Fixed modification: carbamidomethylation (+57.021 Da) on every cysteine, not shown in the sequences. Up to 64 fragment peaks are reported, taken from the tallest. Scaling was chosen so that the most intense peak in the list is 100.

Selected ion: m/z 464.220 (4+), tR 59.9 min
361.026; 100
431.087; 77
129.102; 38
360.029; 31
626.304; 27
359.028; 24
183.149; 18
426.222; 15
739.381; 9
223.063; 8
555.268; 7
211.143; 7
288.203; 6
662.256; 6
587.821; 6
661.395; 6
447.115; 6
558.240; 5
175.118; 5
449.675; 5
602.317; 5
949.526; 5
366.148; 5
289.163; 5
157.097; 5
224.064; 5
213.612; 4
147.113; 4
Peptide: NEHGNHSEPLLAEHNR
Est. probability: 0.90
Next best: none
Formula: C76H116N28O27; Monoisotopic mass: 1852.8565 Da; Matched intensity: 19%; Cleavages seen: 7 of 15; Protein: Uncharacterized protein (CELE_W05B5.1, F5GUH2); Position in protein: 181-196; Neutral mass: 1852.851 Da; Order not fixed by the main ion series: N1-E8, P9-L10
What each peak is:
- 175.118: y(1)
- 213.612: y(3)++
- 289.163: y(2)
- 426.222: y(3)
- 555.268: y(4)
- 558.240: b(10)++
- 626.304: y(5)
- 739.381: y(6)
- 949.526: y(8)

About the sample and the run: Sample organism: Caenorhabditis elegans. The study asks how C. elegans encodes a learned salt concentration, and seeks neuronal targets of the kinase PKC-1. Neuron-specific proteins were biotinylated by pan-neuronal TurboID and enriched with streptavidin. Total and phosphopeptide profiles were then compared between pkc-1 loss-of-function mutants and worms expressing gain-of-function pkc-1 pan-neuronally, in triplicate. Sample conditions: material: whole animals, neuronal proteins labelled by TurboID; genotype: pan-neuronal pkc-1(A160E) gain of function; pan-neuronal TurboID; time: young adult; extract: streptavidin-enriched proteins, total peptides. Protein cleavage by trypsin. Fragmentation: HCD; instrument: Q Exactive HF.